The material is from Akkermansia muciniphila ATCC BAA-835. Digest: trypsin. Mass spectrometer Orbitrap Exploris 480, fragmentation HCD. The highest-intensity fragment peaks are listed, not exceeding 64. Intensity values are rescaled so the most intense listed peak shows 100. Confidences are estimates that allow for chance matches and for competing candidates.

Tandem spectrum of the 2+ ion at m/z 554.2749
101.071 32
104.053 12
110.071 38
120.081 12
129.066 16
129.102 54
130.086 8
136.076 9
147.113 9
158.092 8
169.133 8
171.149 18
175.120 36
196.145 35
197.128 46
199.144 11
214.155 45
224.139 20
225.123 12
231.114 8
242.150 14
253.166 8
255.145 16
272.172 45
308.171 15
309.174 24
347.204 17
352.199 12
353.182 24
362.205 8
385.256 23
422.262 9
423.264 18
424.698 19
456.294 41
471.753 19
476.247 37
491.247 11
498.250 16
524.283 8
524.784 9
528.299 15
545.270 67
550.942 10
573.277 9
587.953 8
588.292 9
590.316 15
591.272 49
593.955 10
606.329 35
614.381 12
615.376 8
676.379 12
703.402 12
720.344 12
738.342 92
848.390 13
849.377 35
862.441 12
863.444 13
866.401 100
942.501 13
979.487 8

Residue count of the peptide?
Peptide length = 9 residues.

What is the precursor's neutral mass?
1106.535 Da, from (m/z − 1.00728) × 2.

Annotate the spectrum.
* 175.120 = y1+ +R
* 347.204 = y3+ +TA
* 476.247 = y4+ +E
* 591.272 = y5+ +D
* 738.342 = y6+ +F
* 866.401 = y7+ +Q
* 979.487 = y8+ +I
* 242.150 = b2+ +QI
* 158.092 = y1-NH3+
* 848.390 = y7-H2O+
* 849.377 = y7-NH3+
* 424.698 = y7-H2O++
* 224.139 = b2-H2O+
* 225.123 = b2-NH3+
* 352.199 = b3-H2O+
* 353.182 = b3-NH3+
* 101.071 = a1+
* 214.155 = a2+
* 545.270 = p-H2O++
* 120.081 = imm(F)

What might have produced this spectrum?
QIQFDETAR [0.99]
Likely co-fragmented peptide: VVVSKDETVIVEGSAK/3 at m/z 553.98, with y1+ 147.113, b2+ 199.144, y4+ 362.205, y5+ 491.247, y6+ 590.316, y7+ 703.402